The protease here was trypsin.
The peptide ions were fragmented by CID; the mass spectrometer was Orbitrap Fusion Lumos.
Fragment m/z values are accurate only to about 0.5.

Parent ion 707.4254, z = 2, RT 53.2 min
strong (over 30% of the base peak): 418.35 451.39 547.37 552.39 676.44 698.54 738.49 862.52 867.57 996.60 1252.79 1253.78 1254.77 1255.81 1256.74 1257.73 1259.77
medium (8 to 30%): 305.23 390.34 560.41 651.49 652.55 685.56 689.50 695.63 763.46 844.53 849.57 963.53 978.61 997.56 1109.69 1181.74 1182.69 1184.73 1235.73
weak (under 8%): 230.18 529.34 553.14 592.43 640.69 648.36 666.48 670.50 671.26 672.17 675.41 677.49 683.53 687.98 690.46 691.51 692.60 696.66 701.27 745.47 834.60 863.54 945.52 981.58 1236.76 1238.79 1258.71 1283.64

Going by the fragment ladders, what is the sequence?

Taking the precursor at m/z 707.4254 with its charge of 2+, we get a neutral mass of 1412.836 Da.

y series, read from the C-terminus, starting from water plus a proton (19.018):
y1 451.39: +432.37 = K(+304.21)
y2 552.39: +101.00 = T
y3 651.49: +99.10 = V
y4 738.49: +87.00 = S
y5 867.57: +129.08 = E
y6 996.60: +129.03 = E
Remaining mass between the last y ion and MH+: 417.24 = L/I with the terminal +304.21

From the N-terminus, the b series, with one proton (1.007) as its origin:
b1 418.35: +417.34 = L/I with the terminal +304.21
b2 547.37: +129.02 = E
b3 676.44: +129.07 = E
b4 763.46: +87.02 = S
b5 862.52: +99.06 = V
b6 963.53: +101.01 = T
Difference between MH+ less water and the last b ion: 432.30 = K(+304.21)

The matching sequence is (+304.21)-IEESVTK(+304.21), which has a calculated mass of 1412.837 Da. The mass differences alone cannot distinguish L from I.

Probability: 99%
Peak annotations: {"390.34": "a1", "418.35": "b1", "451.39": "y1", "529.34": "b2-H2O", "547.37": "b2", "552.39": "y2", "648.36": "a3", "651.49": "y3", "652.55": "y3 13C", "676.44": "b3", "677.49": "b3 13C", "698.54": "parent-H2O²⁺", "738.49": "y4", "745.47": "b4-H2O", "763.46": "b4", "834.60": "a5", "844.53": "b5-H2O", "849.57": "y5-H2O", "862.52": "b5", "863.54": "b5 13C", "867.57": "y5", "945.52": "b6-H2O", "963.53": "b6", "978.61": "y6-H2O", "996.60": "y6", "997.56": "y6 13C"}